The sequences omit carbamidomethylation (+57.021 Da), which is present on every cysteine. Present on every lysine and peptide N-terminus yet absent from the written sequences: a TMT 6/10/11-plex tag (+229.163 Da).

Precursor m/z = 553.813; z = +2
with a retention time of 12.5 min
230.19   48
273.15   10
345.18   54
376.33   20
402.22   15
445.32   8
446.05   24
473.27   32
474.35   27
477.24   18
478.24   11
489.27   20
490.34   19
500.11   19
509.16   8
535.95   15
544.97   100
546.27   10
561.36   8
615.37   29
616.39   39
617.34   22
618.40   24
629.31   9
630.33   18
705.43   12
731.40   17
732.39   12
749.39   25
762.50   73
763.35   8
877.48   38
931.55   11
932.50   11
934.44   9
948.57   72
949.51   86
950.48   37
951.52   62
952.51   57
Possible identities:
1. DGSGANK (0.99)
PTMs: only the fixed ones
Intensity explained: 38%
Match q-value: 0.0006
Source protein: Proline dehydrogenase 1, mitochondrial (Prodh, Q9WU79)
Position in protein: 169-175
Taxon: Mus musculus
Precursor neutral mass: 1105.611 Da
Order not shown by the fragments: none
Explained peaks:
230.19   48 ?
273.15   10 ?
345.18   54 b1
376.33   20 y1
402.22   15 b2
445.32   8 ?
446.05   24 ?
473.27   32 y2-NH3
474.35   27 ?
477.24   18 ?
478.24   11 ?
489.27   20 b3
490.34   19 y2
500.11   19 ?
509.16   8 ?
535.95   15 ?
544.97   100 parent-H2O 2+
546.27   10 b4
561.36   8 y3
615.37   29 ?
616.39   39 ?
617.34   22 b5
618.40   24 y4
629.31   9 ?
630.33   18 ?
705.43   12 y5
731.40   17 b6
732.39   12 ?
749.39   25 ?
762.50   73 y6
763.35   8 y6 isotope
877.48   38 ?
931.55   11 ?
932.50   11 ?
934.44   9 ?
948.57   72 ?
949.51   86 ?
950.48   37 ?
951.52   62 ?
952.51   57 ?

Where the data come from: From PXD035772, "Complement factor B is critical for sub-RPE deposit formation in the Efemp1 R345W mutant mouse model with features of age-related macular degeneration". Material from Mus musculus was analysed. Proteins were proteolysed with trypsin. How were the spectra acquired? On Orbitrap Fusion Lumos, using CID. MS2 resolution: low (0.5 m/z tolerance).